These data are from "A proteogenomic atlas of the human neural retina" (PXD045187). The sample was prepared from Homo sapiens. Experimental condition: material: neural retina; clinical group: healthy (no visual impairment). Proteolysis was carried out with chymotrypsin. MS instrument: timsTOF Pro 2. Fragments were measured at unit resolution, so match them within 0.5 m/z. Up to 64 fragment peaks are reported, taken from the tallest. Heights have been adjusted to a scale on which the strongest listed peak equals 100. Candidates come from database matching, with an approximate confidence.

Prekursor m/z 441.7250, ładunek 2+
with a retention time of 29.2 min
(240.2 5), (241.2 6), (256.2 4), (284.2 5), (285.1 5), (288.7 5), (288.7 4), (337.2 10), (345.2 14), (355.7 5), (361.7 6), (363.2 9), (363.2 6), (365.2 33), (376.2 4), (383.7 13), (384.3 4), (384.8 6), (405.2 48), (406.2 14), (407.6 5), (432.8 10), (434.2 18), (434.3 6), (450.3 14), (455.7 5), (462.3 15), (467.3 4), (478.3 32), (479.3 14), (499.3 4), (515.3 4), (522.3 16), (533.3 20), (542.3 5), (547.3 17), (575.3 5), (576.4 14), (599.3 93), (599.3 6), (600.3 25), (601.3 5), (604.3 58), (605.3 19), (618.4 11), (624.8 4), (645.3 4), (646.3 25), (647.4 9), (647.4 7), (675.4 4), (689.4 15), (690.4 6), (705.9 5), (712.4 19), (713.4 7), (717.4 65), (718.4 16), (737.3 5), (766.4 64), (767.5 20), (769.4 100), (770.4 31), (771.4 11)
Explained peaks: a3 at 256.2, b3 at 284.2, y4 at 405.2, y4 M+1 at 406.2, prec-H2O²⁺ at 432.8, a5 at 450.3, b5 at 478.3, b5 M+1 at 479.3, y5 at 542.3, a6 at 547.3, b6 at 575.3, y6 at 599.3, a7 at 618.4, b7 at 646.3, b7 M+1 at 647.4, a8 at 689.4, y7 at 712.4, y7 M+1 at 713.4, b8 at 717.4, b8 M+1 at 718.4, y8 at 769.4, y8 M+1 at 770.4
Top candidate: [Acetyl]-AGLGHPAAF [confident]
Mods: acetylation on the N-terminus; Formula: C41H59N11O11; Theoretical neutral mass: 881.4396 Da; Precursor mass error: -4.6 ppm; Backbone bonds with an ion: 8 of 8; Species: Homo sapiens